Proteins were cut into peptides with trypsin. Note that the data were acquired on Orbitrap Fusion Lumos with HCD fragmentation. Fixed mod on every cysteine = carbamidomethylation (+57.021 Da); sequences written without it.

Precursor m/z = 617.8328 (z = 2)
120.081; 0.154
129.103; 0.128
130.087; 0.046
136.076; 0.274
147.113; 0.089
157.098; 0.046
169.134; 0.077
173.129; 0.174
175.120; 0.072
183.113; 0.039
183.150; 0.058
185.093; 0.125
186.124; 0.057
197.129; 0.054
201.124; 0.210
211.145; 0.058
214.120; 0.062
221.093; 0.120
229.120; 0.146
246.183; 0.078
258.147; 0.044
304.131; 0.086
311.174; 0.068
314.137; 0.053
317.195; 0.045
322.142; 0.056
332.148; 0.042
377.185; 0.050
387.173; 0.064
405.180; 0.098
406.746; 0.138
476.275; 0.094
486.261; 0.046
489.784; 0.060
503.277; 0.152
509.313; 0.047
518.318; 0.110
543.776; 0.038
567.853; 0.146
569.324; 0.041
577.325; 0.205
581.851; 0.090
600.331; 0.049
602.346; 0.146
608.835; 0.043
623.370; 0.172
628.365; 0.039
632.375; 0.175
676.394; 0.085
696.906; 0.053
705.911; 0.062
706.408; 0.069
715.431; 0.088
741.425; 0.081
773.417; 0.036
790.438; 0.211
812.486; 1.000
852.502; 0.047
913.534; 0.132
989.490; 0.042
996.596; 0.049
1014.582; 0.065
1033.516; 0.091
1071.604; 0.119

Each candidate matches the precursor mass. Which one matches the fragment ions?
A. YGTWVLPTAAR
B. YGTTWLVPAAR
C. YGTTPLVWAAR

YGTTPLVWAAR, option C.

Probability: 0.99
Assigned peaks:
| m/z | ion |
|---|---|
| 136.08 | immonium Y |
| 175.12 | y1 |
| 221.09 | b2 |
| 304.13 | b3-H2O |
| 317.20 | y3 |
| 322.14 | b3 |
| 405.18 | b4-H2O |
| 406.75 | y7^2 |
| 503.28 | y4 |
| 602.35 | y5 |
| 608.84 | p-H2O^2 |
| 715.43 | y6 |
| 812.49 | y7 |
| 913.53 | y8 |
| 1014.58 | y9 |
| 1071.60 | y10 |